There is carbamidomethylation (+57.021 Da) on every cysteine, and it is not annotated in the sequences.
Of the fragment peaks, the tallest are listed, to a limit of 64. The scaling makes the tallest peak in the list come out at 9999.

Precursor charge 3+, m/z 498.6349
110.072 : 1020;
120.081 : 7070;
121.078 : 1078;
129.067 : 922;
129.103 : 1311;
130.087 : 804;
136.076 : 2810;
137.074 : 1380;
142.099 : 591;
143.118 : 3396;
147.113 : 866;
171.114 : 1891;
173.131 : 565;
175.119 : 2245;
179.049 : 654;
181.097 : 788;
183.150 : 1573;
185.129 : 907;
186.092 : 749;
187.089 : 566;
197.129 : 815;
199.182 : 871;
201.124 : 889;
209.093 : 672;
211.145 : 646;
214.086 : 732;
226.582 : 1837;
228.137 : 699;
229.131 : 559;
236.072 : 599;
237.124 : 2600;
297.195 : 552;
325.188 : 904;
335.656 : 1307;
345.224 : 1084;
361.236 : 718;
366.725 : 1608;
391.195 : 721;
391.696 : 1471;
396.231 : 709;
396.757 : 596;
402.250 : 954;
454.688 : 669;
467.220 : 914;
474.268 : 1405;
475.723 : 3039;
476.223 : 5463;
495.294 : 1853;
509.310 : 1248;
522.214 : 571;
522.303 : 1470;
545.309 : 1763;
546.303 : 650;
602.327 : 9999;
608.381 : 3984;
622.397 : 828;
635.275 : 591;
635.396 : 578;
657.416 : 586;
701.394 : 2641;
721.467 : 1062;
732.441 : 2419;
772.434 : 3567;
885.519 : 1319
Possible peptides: {"VAGPVAIIAVGAEVAR as its M+1 isotope": "90%"}
Mods: none | Chemical formula: C67H117N19O19 | Calculated mass: 1491.8773 Da | Matched intensity: 39% | Order taken from the database: V1-A2, V5-A6, V14-A15
Matched peaks: {"y1": 175.119, "y3": 345.224, "y4": 474.268, "y5": 545.309, "y6": 602.327, "y7": 701.394, "y8": 772.434, "y9": 885.519, "b2": 171.114, "b3": 228.137, "b4": 325.188, "b6": 495.294, "b7": 608.381, "b8": 721.467, "y2-NH3": 229.131, "a2": 143.118, "a4": 297.195}

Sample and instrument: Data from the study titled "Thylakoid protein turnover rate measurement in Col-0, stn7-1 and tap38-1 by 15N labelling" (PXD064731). This one is from Arabidopsis thaliana. Recorded for this sample: strain: Col-0; genotype: wild type; treatment: 15N metabolic labelling. Enzymatic digestion was performed using trypsin. Fragmentation by HCD; spectra measured on Orbitrap Exploris 240.